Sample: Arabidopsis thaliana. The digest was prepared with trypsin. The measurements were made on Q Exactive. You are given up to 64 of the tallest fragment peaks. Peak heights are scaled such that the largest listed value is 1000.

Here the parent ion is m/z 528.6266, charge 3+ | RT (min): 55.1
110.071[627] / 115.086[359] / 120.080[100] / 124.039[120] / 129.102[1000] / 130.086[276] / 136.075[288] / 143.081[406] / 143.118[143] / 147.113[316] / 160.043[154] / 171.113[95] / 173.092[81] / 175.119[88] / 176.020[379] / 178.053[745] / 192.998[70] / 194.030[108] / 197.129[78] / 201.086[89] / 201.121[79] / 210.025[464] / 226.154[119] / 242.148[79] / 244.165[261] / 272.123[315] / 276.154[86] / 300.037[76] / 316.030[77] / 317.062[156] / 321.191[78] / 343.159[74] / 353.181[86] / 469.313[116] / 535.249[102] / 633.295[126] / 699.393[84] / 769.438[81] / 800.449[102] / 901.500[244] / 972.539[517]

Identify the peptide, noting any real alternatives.
AAEAVAVATTETPKPK
ID confidence: secure

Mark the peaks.
a2 115.086; y1-H2O 129.102; y1-NH3 130.086; b2 143.081; y1 147.113; y2-H2O 226.154; AVA internal 242.148; y2 244.165; b3 272.123; b4 343.159; y4 469.313; y7 800.449; y8 901.500; y9 972.539

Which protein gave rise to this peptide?
Gamma carbonic anhydrase-like 2, mitochondrial (GAMMACAL2, Q9SMN1), residues 27 to 42 (other genes whose proteins hold it: 2).

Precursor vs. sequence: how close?
m/z (calc) = 528.6262; error = +0.8 ppm.